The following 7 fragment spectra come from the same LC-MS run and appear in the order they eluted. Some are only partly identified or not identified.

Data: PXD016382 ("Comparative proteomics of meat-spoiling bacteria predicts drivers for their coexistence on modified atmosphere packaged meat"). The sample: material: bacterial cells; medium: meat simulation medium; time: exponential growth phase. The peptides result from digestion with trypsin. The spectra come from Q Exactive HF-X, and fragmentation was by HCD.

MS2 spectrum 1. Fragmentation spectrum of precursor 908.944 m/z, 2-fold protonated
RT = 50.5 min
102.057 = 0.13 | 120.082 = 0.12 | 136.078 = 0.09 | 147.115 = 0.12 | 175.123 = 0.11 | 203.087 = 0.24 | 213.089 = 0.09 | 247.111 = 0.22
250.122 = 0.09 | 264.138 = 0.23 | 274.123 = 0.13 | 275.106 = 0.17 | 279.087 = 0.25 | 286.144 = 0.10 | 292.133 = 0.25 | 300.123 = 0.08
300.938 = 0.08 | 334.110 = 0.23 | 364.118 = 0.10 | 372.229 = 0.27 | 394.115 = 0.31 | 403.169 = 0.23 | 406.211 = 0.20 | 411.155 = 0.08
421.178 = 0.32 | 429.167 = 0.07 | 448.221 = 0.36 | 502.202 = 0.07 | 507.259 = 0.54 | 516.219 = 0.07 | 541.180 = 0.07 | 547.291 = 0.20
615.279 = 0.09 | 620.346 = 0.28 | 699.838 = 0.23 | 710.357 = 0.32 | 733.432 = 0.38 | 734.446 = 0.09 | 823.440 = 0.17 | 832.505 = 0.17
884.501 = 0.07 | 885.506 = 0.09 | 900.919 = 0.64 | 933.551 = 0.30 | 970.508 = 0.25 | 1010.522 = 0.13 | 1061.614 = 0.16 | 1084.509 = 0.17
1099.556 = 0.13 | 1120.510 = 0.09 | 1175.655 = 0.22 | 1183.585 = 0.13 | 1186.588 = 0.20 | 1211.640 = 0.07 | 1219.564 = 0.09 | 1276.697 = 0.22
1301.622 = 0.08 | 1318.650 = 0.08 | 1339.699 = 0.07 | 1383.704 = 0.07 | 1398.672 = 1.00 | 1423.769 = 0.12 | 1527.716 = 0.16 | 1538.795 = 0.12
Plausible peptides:
* MM[+15.9949]DFTNQTVLITGSSR, probability 50%
* M[+15.9949]MDFTNQTVLITGSSR, probability 50%
Assigned peaks, assuming the first: imm F at 120.082, y1 at 175.123, b2 at 279.087, b3 at 394.115, y4 at 406.211, y5 at 507.259, b4 at 541.180, y6 at 620.346, y7 at 733.432, y8 at 832.505, y9 at 933.551, y10 at 1061.614, y11 at 1175.655, y12 at 1276.697, y13 at 1423.769, y14 at 1538.795

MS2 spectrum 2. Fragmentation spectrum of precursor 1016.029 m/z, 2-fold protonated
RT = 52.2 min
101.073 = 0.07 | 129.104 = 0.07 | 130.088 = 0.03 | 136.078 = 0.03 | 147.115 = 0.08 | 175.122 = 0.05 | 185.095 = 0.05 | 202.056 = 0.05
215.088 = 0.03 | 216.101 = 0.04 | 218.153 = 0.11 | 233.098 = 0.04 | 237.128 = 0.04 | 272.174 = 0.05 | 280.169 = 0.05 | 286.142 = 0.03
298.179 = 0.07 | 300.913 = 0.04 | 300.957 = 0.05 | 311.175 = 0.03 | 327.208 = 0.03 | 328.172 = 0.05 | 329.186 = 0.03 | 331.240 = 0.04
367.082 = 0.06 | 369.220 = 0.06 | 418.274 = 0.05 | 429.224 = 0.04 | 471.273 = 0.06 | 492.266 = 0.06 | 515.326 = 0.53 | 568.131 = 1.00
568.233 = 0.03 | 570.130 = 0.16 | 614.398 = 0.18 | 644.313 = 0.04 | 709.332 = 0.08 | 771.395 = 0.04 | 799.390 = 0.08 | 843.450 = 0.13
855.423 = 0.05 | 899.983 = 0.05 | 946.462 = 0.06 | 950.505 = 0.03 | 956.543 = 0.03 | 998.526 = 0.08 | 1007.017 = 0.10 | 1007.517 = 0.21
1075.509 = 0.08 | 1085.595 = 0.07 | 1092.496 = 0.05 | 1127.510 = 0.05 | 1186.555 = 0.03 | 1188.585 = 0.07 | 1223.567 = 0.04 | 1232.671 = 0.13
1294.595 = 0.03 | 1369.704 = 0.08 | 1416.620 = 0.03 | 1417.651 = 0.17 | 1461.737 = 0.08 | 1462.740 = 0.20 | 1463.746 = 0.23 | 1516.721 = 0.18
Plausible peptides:
* MTLTNTHFEINDVPSLAK, probability 99%
Modifications: none
Assigned peaks: y1-H2O at 129.104, y1-NH3 at 130.088, y1 at 147.115, internal PS at 185.095, b2-H2O at 215.088, internal TN at 216.101, y2 at 218.153, b2 at 233.098, internal PSL-H2O at 280.169, internal PSL at 298.179, internal LTN-H2O at 311.175, b3-H2O at 328.172, internal LTN at 329.186, y3 at 331.240, internal PSLA at 369.220, y4 at 418.274, b4-H2O at 429.224, y5 at 515.326, y6 at 614.398, b6-H2O at 644.313, b12++ at 709.332, a7 at 771.395, b7 at 799.390, y8 at 843.450, y16++ at 899.983, b8 at 946.462, y17++ at 950.505, y9 at 956.543, p-H2O++ at 1007.017, p-NH3++ at 1007.517, b9 at 1075.509, y10 at 1085.595, b10 at 1188.585, y11 at 1232.671, y12 at 1369.704, b12 at 1417.651, b13 at 1516.721

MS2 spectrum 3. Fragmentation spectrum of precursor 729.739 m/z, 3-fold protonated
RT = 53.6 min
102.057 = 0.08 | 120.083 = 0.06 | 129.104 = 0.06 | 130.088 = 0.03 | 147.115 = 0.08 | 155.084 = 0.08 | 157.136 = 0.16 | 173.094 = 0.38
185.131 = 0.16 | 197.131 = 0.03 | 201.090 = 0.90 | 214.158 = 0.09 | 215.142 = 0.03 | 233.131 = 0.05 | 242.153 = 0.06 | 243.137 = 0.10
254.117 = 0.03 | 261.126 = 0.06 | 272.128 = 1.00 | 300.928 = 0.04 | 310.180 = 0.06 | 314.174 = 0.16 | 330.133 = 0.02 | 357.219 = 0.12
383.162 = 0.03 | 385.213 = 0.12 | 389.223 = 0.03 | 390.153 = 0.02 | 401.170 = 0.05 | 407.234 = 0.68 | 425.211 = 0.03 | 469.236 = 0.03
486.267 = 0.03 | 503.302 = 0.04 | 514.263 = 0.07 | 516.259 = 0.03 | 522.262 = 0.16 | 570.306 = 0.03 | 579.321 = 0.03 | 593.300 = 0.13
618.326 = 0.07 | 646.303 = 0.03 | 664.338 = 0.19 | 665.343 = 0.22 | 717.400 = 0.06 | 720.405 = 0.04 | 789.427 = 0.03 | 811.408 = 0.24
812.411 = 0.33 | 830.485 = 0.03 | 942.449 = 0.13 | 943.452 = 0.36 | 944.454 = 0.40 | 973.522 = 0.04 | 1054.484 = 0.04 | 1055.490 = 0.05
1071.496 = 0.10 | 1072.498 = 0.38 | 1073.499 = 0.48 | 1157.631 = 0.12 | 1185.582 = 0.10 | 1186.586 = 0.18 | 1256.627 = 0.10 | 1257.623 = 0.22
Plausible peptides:
* QIIMTSDKLPTEIVDLQSR, probability 90%
Modifications: none
Assigned peaks: imm E at 102.057, a2 at 214.158, b2 at 242.153, y7-NH3++ at 407.234, y4-NH3 at 486.267, y4 at 503.302, b5-NH3 at 570.306, y10++ at 579.321, y5 at 618.326, y6 at 717.400, y7 at 830.485, y17++ at 973.522, y10 at 1157.631
Probably mixed in: AEALEMFAADPYK [z=2] - y1 at 147.115, b2 at 201.090, b3 at 272.128, y2 at 310.180, b4 at 385.213, y4 at 522.262, y5 at 593.300, y6 at 664.338, y7 at 811.408, y8 at 942.449, y9 at 1071.496

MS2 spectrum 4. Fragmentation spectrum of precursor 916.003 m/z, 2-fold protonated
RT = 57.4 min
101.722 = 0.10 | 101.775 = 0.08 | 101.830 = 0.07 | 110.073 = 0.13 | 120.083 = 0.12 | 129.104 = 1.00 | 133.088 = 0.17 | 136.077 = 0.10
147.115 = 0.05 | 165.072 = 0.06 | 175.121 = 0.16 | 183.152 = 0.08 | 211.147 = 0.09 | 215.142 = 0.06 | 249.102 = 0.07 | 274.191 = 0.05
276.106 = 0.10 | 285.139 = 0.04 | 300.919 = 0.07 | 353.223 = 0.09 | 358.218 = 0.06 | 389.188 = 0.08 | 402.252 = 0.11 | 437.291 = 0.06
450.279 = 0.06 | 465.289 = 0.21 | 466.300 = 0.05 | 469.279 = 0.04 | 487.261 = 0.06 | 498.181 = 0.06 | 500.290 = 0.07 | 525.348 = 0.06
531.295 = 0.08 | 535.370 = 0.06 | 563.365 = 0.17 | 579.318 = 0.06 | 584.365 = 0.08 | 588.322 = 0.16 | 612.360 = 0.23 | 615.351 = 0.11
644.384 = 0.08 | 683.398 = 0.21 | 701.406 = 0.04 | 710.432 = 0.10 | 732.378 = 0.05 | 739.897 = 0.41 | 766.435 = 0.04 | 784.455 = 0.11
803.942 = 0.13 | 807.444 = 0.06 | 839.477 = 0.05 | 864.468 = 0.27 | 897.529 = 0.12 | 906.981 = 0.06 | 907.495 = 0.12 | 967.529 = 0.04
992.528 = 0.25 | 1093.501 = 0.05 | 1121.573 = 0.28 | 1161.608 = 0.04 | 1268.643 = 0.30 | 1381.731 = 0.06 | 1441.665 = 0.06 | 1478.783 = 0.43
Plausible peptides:
* [-17.0265]-QLKPLFEQGYLEQVR, probability 99%
Modifications: cyclisation to pyroglutamate on the N-terminus
Assigned peaks: imm F at 120.083, imm Y at 136.077, y1 at 175.121, internal PL-CO at 183.152, internal PL at 211.147, y2 at 274.191, b3 at 353.223, internal PLF at 358.218, y3 at 402.252, b4 at 450.279, internal PLFE at 487.261, y4 at 531.295, a5 at 535.370, b5 at 563.365, y5 at 644.384, b6 at 710.432, y12++ at 739.897, y13++ at 803.942, y6 at 807.444, b7 at 839.477, y7 at 864.468, p-NH3++ at 907.495, b8 at 967.529, y8 at 992.528, y9 at 1121.573, y10 at 1268.643, y11 at 1381.731, y12 at 1478.783

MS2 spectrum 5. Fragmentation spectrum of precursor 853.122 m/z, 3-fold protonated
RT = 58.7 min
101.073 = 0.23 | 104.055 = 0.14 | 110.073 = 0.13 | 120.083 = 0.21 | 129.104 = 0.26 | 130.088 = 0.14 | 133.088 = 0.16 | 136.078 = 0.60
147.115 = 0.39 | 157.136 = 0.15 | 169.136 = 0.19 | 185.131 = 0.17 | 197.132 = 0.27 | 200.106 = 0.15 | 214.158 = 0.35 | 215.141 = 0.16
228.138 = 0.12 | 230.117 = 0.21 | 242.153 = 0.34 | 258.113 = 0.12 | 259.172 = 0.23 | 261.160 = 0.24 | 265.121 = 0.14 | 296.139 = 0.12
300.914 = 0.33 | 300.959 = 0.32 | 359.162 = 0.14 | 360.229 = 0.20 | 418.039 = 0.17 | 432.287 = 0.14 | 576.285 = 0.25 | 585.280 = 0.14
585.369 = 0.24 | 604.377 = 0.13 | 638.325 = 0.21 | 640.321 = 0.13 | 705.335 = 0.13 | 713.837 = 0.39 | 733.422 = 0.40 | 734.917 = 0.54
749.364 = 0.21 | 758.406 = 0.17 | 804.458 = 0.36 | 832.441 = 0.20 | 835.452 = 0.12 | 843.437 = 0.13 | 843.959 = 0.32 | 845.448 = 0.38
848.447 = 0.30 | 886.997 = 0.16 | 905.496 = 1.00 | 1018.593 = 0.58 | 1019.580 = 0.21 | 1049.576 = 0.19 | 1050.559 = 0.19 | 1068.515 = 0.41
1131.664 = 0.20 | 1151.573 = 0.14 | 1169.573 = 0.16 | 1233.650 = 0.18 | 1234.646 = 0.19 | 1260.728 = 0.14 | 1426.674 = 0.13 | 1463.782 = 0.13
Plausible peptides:
* SAHPNIEVGYTQELLTAETATLAK, probability 99%
Modifications: none
Assigned peaks: imm Q at 101.073, imm H at 110.073, y1-H2O at 129.104, y1-NH3 at 130.088, imm Y at 136.078, y1 at 147.115, b3 at 296.139, internal TQE at 359.162, y4 at 432.287, b11-H2O++ at 576.285, b11++ at 585.280, y6 at 604.377, b12-H2O++ at 640.321, b13-NH3++ at 705.335, b13++ at 713.837, y7 at 733.422, b7 at 749.364, y8 at 804.458, b8 at 848.447, y9 at 905.496, y10 at 1018.593, b10 at 1068.515, y11 at 1131.664, b11-H2O at 1151.573, b11 at 1169.573, y12 at 1260.728, b13 at 1426.674

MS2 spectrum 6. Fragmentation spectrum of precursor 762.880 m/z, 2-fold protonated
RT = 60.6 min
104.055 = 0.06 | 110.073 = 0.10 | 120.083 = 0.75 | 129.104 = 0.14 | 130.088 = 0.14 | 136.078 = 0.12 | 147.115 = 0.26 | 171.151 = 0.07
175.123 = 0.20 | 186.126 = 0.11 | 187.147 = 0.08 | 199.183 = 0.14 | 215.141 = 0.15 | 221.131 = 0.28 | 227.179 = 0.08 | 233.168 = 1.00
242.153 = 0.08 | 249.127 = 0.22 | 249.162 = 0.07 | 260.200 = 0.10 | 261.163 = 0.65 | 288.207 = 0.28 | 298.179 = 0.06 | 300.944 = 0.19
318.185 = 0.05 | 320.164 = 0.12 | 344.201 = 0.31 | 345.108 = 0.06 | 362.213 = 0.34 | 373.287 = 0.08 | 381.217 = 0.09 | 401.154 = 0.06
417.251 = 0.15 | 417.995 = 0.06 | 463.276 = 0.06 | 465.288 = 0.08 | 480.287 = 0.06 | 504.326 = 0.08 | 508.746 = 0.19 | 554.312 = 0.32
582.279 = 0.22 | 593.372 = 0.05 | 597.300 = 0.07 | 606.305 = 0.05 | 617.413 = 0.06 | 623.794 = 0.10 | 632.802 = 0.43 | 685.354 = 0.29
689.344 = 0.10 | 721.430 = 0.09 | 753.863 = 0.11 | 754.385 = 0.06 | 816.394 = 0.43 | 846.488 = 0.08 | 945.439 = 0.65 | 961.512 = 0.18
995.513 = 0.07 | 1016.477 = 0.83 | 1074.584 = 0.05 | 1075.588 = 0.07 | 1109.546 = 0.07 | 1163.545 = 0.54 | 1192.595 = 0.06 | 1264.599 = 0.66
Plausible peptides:
* FLTFAEMMHELR, probability 99%
Modifications: none
Assigned peaks: imm M at 104.055, imm H at 110.073, imm F at 120.083, y1 at 175.123, internal LT-CO at 187.147, internal LT at 215.141, internal TF-CO at 221.131, a2 at 233.168, internal TF at 249.127, b2 at 261.163, y2 at 288.207, internal TFA at 320.164, b3-H2O at 344.201, b3 at 362.213, y3 at 417.251, y8++ at 508.746, y4 at 554.312, y9++ at 582.279, y10-H2O++ at 623.794, y10++ at 632.802, y5 at 685.354, y11++ at 689.344, y6 at 816.394, y7 at 945.439, y8 at 1016.477, y9 at 1163.545, y10 at 1264.599

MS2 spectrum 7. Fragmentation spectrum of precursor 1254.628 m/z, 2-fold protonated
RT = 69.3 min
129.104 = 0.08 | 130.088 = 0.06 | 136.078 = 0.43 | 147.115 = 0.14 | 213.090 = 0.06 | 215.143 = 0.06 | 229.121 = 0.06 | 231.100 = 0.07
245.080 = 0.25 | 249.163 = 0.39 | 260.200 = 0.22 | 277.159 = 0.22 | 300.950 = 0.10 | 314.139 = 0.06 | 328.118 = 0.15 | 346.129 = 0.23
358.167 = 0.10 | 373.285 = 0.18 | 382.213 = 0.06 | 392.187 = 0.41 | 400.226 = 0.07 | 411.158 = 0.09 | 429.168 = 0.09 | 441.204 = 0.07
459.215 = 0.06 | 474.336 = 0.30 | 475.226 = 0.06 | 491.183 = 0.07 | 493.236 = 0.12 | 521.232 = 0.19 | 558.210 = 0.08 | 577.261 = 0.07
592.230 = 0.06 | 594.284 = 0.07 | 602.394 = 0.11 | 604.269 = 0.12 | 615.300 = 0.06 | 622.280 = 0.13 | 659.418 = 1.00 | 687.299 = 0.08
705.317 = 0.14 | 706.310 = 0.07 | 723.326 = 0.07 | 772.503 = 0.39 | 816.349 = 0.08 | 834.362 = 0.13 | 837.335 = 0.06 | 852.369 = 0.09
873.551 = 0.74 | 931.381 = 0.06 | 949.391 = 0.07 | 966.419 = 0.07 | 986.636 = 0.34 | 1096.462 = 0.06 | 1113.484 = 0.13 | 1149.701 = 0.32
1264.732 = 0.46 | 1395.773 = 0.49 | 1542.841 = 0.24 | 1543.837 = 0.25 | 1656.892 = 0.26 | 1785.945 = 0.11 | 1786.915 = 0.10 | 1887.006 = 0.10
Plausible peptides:
* YLDETTENFMDYLTLGQTLLK, probability 99%
Modifications: none
Assigned peaks: y1-H2O at 129.104, y1-NH3 at 130.088, imm Y at 136.078, y1 at 147.115, internal ET-H2O at 213.090, internal LT at 215.143, internal LD at 229.121, internal ET at 231.100, internal DE at 245.080, a2 at 249.163, y2 at 260.200, b2 at 277.159, internal DET-H2O at 328.118, internal DET at 346.129, internal LDE at 358.167, y3 at 373.285, b3 at 392.187, internal TLGQ at 400.226, internal LDET at 459.215, y4 at 474.336, a4 at 493.236, b4 at 521.232, a5 at 594.284, y5 at 602.394, b5-H2O at 604.269, b5 at 622.280, y6 at 659.418, b6-H2O at 705.317, b6 at 723.326, y7 at 772.503, b7-H2O at 834.362, b7 at 852.369, y8 at 873.551, b8-NH3 at 949.391, b8 at 966.419, y9 at 986.636, b9-NH3 at 1096.462, b9 at 1113.484, y10 at 1149.701, y11 at 1264.732, y12 at 1395.773, y13 at 1542.841, y13 isotope at 1543.837, y14 at 1656.892, y15 at 1785.945